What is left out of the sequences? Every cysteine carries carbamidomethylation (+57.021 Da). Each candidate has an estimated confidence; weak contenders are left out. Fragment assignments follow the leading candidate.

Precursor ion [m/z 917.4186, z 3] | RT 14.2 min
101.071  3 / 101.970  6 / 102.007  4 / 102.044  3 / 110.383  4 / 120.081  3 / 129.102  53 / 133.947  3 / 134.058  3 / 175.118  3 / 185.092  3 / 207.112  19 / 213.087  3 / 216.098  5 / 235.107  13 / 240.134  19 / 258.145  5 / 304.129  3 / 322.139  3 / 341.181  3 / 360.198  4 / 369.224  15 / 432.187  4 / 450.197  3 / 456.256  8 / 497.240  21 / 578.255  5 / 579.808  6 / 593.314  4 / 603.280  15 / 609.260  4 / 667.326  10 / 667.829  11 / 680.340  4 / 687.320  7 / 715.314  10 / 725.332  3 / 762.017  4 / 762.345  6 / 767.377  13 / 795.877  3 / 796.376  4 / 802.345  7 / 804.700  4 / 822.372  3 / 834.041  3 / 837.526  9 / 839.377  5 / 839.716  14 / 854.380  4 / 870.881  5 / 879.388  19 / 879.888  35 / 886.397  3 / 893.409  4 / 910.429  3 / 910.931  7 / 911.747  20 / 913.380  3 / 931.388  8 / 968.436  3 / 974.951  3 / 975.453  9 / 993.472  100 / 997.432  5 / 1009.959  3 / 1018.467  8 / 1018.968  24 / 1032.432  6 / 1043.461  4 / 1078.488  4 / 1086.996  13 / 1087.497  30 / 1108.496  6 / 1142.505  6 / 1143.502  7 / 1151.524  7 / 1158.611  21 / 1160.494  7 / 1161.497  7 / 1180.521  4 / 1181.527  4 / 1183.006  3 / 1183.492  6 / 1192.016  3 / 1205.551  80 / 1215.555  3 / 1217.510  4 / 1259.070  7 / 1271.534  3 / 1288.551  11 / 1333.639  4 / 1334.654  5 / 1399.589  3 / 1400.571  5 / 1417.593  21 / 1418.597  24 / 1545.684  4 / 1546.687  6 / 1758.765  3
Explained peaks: 175.118 y1+, 369.224 y3+, 456.256 y4+, 593.314 y5+, 680.340 y6+, 767.377 y7+, 993.472 y9+, 497.240 y9++, 1108.496 y10+, 1205.551 y11+, 603.280 y11++, 1333.639 y12+, 667.326 y12++, 795.877 y15++, 910.429 y17++, 974.951 y18++, 1018.467 y19++, 1086.996 y20++, 839.377 y23+++, 235.107 b2+, 322.139 b3+, 450.197 b4+, 578.255 b5+, 715.314 b6+, 802.345 b7+, 931.388 b8+, 1032.432 b9+, 1160.494 b10+, 1217.510 b11+, 609.260 b11++, 1288.551 b12+, 1417.593 b13+, 1545.684 b14+, 879.388 b16++, 975.453 y9-H2O+, 1009.959 y19-NH3++, 1078.488 y20-NH3++, 304.129 b3-H2O+, 432.187 b4-H2O+, 913.380 b8-H2O+, 1271.534 b12-NH3+, 1399.589 b13-H2O+, 1400.571 b13-NH3+, 870.881 b16-NH3++, 1183.006 b22-NH3++, 207.112 a2+, 687.320 a6+, 911.747 prec-NH3+++, 185.092 internal-SP, 213.087 internal-PD, 216.098 internal-SQ, 240.134 internal-EK-H2O, 258.145 internal-EK, 341.181 internal-KPD, 101.071 imm(Q), 120.081 imm(F), 667.829 y12++ iso1, 796.376 y15++ iso1, 879.888 b16++ iso1, 1087.497 y20++ iso1, 1161.497 b10+ iso1, 1334.654 y12+ iso1, 1418.597 b13+ iso1, 1546.687 b14+ iso1
Candidate peptides: {"SFSQQHSETQGAEKPDPESSHSPPR": 0.99}
Modifications: none; Elemental formula: C114H172N36O44; Cleavages seen: 21 of 24; Species: Homo sapiens; Order taken from the database: S1-F2, P17-E18

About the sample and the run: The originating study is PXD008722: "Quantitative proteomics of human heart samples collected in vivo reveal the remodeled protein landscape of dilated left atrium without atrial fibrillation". The sample was sourced from Homo sapiens. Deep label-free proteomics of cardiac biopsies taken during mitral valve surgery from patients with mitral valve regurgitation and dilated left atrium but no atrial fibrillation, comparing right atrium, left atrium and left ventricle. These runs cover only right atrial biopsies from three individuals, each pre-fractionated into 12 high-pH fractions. Sample conditions: material: right atrium biopsy; clinical group: mitral valve regurgitation; fraction: 11. The protein sample was treated with trypsin for digestion. The spectra come from Q Exactive, and fragmentation was by HCD.